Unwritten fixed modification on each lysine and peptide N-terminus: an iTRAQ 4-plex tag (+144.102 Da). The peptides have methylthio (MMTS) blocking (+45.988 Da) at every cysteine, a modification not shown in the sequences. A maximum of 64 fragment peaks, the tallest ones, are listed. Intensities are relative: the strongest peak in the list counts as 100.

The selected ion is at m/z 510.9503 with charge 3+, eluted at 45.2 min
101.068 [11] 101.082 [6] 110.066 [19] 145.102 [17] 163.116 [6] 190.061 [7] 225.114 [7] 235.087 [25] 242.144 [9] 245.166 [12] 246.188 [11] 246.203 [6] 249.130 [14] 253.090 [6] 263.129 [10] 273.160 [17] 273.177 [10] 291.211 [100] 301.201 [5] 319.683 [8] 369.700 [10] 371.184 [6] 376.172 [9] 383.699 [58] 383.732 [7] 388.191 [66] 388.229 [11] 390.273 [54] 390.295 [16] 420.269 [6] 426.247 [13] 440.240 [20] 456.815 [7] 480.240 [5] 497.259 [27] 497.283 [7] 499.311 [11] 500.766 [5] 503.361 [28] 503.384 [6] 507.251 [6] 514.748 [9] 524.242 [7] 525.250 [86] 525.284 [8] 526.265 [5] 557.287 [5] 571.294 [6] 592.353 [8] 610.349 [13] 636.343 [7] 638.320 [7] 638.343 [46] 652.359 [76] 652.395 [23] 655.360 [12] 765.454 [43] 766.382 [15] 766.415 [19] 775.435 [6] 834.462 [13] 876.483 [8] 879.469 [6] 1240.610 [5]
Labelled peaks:
- internal DH, 253.090
- b3²⁺, 263.129
- y1, 291.211
- internal ICL, 376.172
- b5²⁺, 383.699
- b2, 388.191
- y2, 390.273
- b6²⁺, 440.240
- a3, 497.259
- y3, 503.361
- b3-H2O, 507.251
- b7²⁺, 514.748
- b3, 525.250
- b8²⁺, 571.294
- b4, 638.343
- y4, 652.359
- y5, 765.454
- b5, 766.382
- y6-NH3, 876.483
- b6, 879.469
- b9, 1240.610
Match: QDHLQICLVK (99%)
PTMs: only the fixed ones
Monoisotopic mass: 1529.8302 Da
Precursor mass error: -0.7 ppm
Explained intensity: 61%
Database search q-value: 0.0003
Observed mass: 1529.829 Da
Residues whose order the peaks leave open: Q1-D2

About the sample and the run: The analysed material came from Arabidopsis thaliana. Recorded for this sample: material: root; fraction: SCX fraction 48. The protease here was trypsin. These spectra were measured on TripleTOF 5600.